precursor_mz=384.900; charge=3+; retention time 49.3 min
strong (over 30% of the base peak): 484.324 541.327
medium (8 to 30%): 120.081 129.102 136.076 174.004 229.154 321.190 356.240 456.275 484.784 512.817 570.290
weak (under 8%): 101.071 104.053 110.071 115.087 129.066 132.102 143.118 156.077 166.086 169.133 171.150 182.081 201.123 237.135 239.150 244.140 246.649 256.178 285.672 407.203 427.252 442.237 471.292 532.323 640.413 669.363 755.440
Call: AGIRDGVVRPL (prob. 99%)
Calculated mass: 1151.6775 Da
Intensity explained: 52%
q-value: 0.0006
Species: Homo sapiens
Specificity: one end was not made by the enzyme
Matched peaks: 132.102 (y1), 229.154 (y2), 484.324 (y4), 640.413 (y6), 755.440 (y7), 456.275 (y8++), 512.817 (y9++), 541.327 (y10++), 129.066 (b2), 669.363 (b7), 532.323 (y10-H2O++), 101.071 (a2), 256.178 (internal VR), 442.237 (internal GIRD)

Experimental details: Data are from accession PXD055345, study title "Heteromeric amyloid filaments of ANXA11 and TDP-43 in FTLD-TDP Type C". The sample was prepared from Homo sapiens. Sarkosyl-insoluble filaments were extracted from cortex of individuals with FTLD-TDP Type C and analysed by chymotryptic peptide mass spectrometry. The aim was to identify the proteins that make up the filaments, including ANXA11 together with TDP-43. Runs are STAGE-tip peptide fractions from two individuals. Conditions of this sample: material: prefrontal cortex, sarkosyl-insoluble filament extract; clinical group: FTLD-TDP type C; extract: sarkosyl-insoluble, chymotrypsin digest; fraction: 3. Digestion of the proteins employed chymotrypsin. Instrument and fragmentation method: Q Exactive Plus, HCD.